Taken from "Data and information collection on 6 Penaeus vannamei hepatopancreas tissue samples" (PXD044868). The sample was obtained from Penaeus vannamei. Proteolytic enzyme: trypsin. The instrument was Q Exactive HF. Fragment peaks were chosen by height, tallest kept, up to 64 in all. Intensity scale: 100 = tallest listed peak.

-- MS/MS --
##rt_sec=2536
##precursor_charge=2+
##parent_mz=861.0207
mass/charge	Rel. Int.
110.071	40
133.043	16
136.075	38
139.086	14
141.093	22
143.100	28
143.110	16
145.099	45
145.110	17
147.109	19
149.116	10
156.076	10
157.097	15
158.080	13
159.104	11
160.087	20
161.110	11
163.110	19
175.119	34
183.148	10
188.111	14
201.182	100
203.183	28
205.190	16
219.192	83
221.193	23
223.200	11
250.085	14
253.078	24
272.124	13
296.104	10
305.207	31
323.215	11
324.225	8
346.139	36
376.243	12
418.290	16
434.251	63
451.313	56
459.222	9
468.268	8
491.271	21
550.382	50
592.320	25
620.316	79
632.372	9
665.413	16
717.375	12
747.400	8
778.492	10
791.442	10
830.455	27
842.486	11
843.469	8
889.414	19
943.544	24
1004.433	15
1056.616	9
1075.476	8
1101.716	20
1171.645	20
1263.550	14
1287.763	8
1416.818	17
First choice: (itraq8)-EGEPILIDVK(itraq8)
Confidence in the match: 0.99
Formula: C64[13C]14H133N17[15N]2O23 | Theoretical neutral mass: 1720.0232 Da | Mass error: +2.1 ppm | Intensity explained: 31% | Backbone bonds with an ion: 9 of 9 | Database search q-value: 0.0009 | Order not shown by the fragments: none
Annotated peaks:
| m/z | ion |
|---|---|
| 451.313 | y1 |
| 550.382 | y2 |
| 665.413 | y3 |
| 778.492 | y4 |
| 1101.716 | y7 |
| 1287.763 | y9 |
| 434.251 | b1 |
| 491.271 | b2 |
| 620.316 | b3 |
| 717.375 | b4 |
| 830.455 | b5 |
| 943.544 | b6 |
| 1056.616 | b7 |
| 1171.645 | b8 |
| 592.320 | a3 |
| 324.225 | internal PIL |